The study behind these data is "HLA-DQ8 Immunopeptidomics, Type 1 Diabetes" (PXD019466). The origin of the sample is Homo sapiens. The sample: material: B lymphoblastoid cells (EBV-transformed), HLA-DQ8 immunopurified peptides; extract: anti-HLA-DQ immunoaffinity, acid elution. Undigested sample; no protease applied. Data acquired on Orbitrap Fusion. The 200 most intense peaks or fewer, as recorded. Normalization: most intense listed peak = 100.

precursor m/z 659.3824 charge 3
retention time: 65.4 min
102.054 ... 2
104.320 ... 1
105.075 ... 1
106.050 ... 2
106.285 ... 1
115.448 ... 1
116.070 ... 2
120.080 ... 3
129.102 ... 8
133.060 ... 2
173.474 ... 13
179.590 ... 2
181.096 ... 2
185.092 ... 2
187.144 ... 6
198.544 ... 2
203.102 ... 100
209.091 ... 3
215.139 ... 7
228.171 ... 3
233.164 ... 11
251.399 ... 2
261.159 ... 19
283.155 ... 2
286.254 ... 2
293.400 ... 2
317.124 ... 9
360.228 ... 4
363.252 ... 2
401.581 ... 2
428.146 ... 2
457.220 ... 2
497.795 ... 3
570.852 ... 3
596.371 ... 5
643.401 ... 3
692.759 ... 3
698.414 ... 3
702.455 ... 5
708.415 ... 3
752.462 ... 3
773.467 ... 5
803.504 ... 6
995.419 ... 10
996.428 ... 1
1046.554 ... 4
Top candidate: IFVKTLTGKTITLEVEPS
Chance of being right: 90%
Other candidates: none
Bond coverage: 7 of 17
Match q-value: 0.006
Neutral mass: 1975.125 Da
Fragment annotation: 102.05 [immonium E] | 106.05 [y1] | 120.08 [immonium F] | 185.09 [y2-H2O] | 187.14 [TL-CO internal] | 203.10 [y2] | 215.14 [TL internal] | 228.17 [VK internal] | 233.16 [a2] | 261.16 [b2] | 360.23 [b3] | 643.40 [b12-H2O++] | 702.46 [b6] | 773.47 [b14++] | 803.50 [b7]